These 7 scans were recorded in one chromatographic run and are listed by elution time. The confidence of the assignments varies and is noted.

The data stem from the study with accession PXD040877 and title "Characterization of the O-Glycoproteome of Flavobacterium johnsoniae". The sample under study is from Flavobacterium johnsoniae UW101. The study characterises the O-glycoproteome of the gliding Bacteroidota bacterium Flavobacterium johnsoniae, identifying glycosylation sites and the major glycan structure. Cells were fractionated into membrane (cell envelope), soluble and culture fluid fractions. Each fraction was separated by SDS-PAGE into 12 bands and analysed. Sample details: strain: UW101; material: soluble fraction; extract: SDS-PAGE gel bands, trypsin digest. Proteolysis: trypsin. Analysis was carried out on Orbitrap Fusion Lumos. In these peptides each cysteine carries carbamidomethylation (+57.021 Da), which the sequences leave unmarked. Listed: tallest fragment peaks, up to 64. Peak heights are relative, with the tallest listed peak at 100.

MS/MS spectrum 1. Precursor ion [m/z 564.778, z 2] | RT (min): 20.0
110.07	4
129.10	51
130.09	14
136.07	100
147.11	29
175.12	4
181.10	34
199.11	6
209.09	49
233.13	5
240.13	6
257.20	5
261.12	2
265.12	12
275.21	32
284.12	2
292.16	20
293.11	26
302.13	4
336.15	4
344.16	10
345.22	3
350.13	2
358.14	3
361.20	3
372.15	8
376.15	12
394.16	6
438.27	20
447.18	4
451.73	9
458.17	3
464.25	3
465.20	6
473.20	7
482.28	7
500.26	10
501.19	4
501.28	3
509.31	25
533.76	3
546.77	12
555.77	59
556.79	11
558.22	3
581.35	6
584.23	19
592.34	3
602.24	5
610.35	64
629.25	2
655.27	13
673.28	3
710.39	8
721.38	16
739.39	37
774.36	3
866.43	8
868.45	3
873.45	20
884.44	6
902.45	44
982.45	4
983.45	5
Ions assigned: {"147.11": "y1 +K", "275.21": "y2 +K", "438.27": "y3 +Y", "509.31": "y4 +A", "610.35": "y5 +T", "739.39": "y6 +E", "902.45": "y7 +Y", "451.73": "y7^2", "500.26": "y8^2 +P", "982.45": "b8", "129.10": "y1-H2O", "130.09": "y1-NH3", "257.20": "y2-H2O", "592.34": "y5-H2O", "721.38": "y6-H2O", "361.20": "y6-H2O^2", "884.44": "y7-H2O", "209.09": "b2-H2O", "372.15": "b3-H2O", "501.19": "b4-H2O", "602.24": "b5-H2O", "673.28": "b6-H2O", "199.11": "a2", "555.77": "prec-H2O^2", "233.13": "internal PY-CO", "261.12": "internal PY", "265.12": "internal YE-CO", "284.12": "internal ETA-H2O", "292.16": "internal YK", "293.11": "internal YE", "302.13": "internal ETA", "336.15": "internal TAY", "376.15": "internal YET-H2O", "394.16": "internal YET", "464.25": "internal TAYK", "465.20": "internal YETA", "136.07": "imm(Y)", "983.45": "b8 iso1"}
Call: EPYETAYKK
Certainty: very high, 99%
Matched intensity: 78%; Precursor neutral mass: 1127.541 Da; Residues the ladder does not order: none

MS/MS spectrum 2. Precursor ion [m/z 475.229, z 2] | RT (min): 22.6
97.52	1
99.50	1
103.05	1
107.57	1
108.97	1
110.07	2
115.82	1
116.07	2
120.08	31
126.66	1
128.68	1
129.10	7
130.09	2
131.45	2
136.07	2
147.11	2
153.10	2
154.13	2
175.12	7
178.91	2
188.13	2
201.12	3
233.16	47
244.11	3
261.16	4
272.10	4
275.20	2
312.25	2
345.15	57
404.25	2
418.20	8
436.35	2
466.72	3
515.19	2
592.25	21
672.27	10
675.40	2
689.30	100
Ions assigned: none made
Call: none found
Precursor neutral mass: 948.443 Da

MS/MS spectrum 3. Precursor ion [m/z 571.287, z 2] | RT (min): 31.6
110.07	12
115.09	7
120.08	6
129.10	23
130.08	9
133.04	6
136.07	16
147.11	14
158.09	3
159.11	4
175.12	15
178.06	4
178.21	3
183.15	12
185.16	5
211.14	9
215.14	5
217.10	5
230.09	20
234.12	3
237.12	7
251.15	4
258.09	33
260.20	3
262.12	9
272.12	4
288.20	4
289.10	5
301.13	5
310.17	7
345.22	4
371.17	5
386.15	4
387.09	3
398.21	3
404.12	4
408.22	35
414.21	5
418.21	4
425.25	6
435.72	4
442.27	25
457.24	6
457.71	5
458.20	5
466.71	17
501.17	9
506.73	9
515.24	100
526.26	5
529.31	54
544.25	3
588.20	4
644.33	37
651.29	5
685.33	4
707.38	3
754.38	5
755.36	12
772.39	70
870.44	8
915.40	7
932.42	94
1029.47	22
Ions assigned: {"147.11": "y1 +K", "310.17": "y2 +Y", "457.24": "y3 +F", "707.38": "y5 +HL", "870.44": "y6 +Y", "435.72": "y6^2", "272.12": "b3 +DGV", "685.33": "b6 +YHL", "129.10": "y1-H2O", "130.08": "y1-NH3", "110.07": "imm(H)", "120.08": "imm(F)", "136.07": "imm(Y)"}
Call: DGVYHLFYK
Certainty: low, 45%
Precursor neutral mass: 1140.559 Da

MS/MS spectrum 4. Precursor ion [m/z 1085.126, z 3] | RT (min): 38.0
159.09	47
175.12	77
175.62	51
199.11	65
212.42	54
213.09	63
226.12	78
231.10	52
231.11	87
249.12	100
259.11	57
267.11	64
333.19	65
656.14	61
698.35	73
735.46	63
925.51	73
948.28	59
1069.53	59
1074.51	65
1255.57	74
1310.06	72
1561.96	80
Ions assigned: none made
Call: no confident match
Precursor neutral mass: 3252.356 Da

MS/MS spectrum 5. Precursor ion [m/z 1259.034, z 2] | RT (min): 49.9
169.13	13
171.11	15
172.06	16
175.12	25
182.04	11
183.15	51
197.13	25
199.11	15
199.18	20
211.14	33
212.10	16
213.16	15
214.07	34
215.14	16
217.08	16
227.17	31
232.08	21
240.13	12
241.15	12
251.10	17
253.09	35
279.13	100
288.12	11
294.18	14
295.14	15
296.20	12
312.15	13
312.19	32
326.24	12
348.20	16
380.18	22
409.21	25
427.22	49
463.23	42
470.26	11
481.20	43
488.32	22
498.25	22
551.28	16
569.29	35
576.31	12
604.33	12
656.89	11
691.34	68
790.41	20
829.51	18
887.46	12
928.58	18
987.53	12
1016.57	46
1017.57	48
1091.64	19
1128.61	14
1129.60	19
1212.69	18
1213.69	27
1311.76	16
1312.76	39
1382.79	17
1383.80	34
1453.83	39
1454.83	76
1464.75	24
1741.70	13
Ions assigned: none made
Call: no reliable match
Precursor neutral mass: 2516.053 Da

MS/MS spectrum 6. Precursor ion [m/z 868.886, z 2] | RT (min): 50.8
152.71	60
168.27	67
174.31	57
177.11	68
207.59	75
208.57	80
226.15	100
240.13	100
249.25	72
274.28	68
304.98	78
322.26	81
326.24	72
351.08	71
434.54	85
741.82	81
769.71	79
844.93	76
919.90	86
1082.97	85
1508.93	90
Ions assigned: none made
Call: no confident match
Precursor neutral mass: 1735.757 Da

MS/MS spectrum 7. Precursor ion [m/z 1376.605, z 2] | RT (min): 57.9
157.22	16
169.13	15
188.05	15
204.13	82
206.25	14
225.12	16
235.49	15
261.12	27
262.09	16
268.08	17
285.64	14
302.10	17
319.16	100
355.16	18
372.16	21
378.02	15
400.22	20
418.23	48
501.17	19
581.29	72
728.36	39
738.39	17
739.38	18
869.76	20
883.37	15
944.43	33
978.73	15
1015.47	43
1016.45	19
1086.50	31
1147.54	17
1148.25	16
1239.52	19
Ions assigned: none made
Call: not identified
Precursor neutral mass: 2751.195 Da